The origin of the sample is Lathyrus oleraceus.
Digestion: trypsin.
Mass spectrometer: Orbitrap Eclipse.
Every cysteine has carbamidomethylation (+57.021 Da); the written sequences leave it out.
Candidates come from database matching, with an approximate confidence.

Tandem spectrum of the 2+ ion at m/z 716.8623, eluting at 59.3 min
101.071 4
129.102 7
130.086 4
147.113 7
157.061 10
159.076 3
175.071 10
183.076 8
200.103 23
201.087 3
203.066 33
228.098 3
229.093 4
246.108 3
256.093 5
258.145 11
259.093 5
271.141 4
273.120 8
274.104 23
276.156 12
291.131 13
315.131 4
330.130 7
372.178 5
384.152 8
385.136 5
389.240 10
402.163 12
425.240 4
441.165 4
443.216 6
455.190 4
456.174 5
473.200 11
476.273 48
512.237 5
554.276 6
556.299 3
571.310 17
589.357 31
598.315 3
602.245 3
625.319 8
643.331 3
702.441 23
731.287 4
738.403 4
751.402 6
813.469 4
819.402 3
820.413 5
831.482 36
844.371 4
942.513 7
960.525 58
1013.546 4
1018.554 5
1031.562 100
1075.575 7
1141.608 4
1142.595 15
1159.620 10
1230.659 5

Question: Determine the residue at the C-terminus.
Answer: That is lysine (K).

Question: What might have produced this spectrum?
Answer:
- SDAQAEEIISIEK (confidence 0.99)

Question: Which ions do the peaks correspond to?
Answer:
mz,ion
1031.562,y9
960.525,y8
476.273,y4
831.482,y7
203.066,b2
589.357,y5
274.104,b3
702.441,y6
200.103,int(AQ)
571.310,y10-H2O++
1142.595,y10-NH3
276.156,y2
402.163,b4
258.145,y2-H2O
473.200,b5
175.071,a2
1159.620,y10
389.240,y3
384.152,b4-H2O
183.076,int(AE-H2O)
147.113,y1
129.102,y1-H2O
942.513,y8-H2O
330.130,int(AEE)
443.216,int(AEEI)
385.136,b4-NH3
256.093,b3-H2O
456.174,b5-NH3
1230.659,y11
372.178,int(EEI)
259.093,int(EE)
844.371,b8
813.469,y7-H2O
1013.546,y9-H2O
455.190,b5-H2O
271.141,int(AQA)
315.131,int(DAQ)
1141.608,y10-H2O
101.071,Q immonium
130.086,y1-NH3
731.287,b7
602.245,b6
246.108,a3
201.087,int(AE)

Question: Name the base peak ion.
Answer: At m/z 1031.562: y9, corresponding to the last 9 residues (AEEIISIEK), charge 1+.

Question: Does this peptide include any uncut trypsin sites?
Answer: The peptide contains none.

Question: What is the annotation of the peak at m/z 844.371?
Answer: m/z 844.371 is labelled b8, which refers to the first 8 residues (SDAQAEEI), charge 1+.

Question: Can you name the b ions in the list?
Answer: b2, b3, b4, b5, b6, b7 and b8.